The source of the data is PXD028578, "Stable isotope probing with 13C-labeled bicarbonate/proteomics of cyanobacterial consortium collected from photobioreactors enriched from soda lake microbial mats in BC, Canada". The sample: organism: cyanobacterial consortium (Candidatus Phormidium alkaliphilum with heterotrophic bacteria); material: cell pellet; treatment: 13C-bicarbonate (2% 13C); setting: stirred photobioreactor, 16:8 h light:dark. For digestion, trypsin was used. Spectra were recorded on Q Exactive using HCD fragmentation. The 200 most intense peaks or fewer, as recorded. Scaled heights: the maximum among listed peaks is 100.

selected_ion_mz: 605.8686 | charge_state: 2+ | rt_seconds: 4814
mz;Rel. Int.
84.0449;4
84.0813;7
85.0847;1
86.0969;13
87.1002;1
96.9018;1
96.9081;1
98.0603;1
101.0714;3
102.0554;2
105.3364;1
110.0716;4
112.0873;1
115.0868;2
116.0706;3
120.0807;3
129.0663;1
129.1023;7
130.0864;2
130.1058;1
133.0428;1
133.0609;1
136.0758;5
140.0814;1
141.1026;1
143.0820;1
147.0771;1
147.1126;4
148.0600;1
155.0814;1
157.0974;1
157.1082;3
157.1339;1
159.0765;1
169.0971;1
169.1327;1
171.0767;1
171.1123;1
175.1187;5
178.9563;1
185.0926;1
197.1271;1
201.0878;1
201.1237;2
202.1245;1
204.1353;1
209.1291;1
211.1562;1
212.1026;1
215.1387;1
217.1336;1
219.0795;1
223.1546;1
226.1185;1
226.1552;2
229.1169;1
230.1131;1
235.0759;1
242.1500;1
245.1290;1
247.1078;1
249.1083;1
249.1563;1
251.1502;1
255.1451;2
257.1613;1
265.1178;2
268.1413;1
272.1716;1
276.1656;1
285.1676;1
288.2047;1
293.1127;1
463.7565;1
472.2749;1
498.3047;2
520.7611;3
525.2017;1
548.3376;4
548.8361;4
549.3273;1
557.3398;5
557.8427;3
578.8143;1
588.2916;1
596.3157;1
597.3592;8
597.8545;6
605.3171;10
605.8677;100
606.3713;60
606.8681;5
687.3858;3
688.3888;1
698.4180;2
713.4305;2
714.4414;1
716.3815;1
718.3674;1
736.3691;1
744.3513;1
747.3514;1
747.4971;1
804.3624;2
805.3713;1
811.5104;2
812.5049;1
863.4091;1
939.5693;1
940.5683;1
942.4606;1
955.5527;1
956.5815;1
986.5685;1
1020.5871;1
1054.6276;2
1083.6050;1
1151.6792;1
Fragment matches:
y1 +P	116.07
y2 +R	272.17
y6	713.43
y8 +LE	955.55
y9 +V	1054.63
b4	498.30
b6 +TV	698.42
b7 +I	811.51
b8 +Q	939.57
b9^2 +R	548.34
y1-18	98.06
y2-17	255.15
prec-17^2	597.36
prec^2	605.87
imm(E-18)	84.04
imm(L/I)	86.10
imm(Q)	101.07
imm(E)	102.06
imm(R-17)	112.09
imm(L/I)+i	87.10
b9^2+i	548.84
prec^2+i	606.37
prec^2+2i	606.87
b8+i	940.57
Putative IDs:
  RVLETVIQRP - almost certain, 99%
PTMs: none; Calculated monoisotopic mass: 1209.7194 Da; Precursor error: +2.7 ppm; Bonds covered: 7 of 9